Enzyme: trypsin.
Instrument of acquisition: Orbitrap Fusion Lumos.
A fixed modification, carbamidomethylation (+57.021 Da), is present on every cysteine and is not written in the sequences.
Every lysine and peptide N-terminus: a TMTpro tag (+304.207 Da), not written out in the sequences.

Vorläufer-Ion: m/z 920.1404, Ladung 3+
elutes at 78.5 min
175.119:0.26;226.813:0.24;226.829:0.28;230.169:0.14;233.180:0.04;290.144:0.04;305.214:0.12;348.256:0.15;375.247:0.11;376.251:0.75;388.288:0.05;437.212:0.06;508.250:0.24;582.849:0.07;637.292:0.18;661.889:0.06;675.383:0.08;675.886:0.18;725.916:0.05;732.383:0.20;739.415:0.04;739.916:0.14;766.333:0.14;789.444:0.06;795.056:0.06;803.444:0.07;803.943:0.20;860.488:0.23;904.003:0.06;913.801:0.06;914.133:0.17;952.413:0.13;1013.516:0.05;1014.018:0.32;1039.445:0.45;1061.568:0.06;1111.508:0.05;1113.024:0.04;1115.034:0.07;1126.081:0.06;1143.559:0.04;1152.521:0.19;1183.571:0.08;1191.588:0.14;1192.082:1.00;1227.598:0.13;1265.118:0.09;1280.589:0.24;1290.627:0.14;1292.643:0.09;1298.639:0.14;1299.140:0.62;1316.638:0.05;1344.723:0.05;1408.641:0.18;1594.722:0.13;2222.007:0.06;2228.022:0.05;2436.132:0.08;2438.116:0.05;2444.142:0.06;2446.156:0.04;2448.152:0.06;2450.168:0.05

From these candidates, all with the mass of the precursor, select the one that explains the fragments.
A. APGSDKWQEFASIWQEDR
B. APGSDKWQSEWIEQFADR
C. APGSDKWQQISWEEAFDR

The answer is APGSDKWQQISWEEAFDR, option C.

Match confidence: very strong
Ions assigned: 175.119 = y1, 290.144 = y2, 305.214 = tag ion, 348.256 = a1, 376.251 = b1, 437.212 = y3, 508.250 = y4, 582.849 = b6 2+, 637.292 = y5, 675.886 = b7 2+, 732.383 = b5, 739.916 = b8 2+, 766.333 = y6, 789.444 = int. PGSDK, 795.056 = y17 3+, 803.943 = b9 2+, 860.488 = b10 2+, 904.003 = b11 2+, 914.133 = parent-H2O 3+, 952.413 = y7, 1014.018 = y13 2+, 1039.445 = y8, 1061.568 = b13 2+, 1126.081 = b14 2+, 1143.559 = y16 2+, 1152.521 = y9, 1183.571 = y17-NH3 2+, 1192.082 = y17 2+, 1280.589 = y10, 1292.643 = b17 2+, 1408.641 = y11, 1594.722 = y12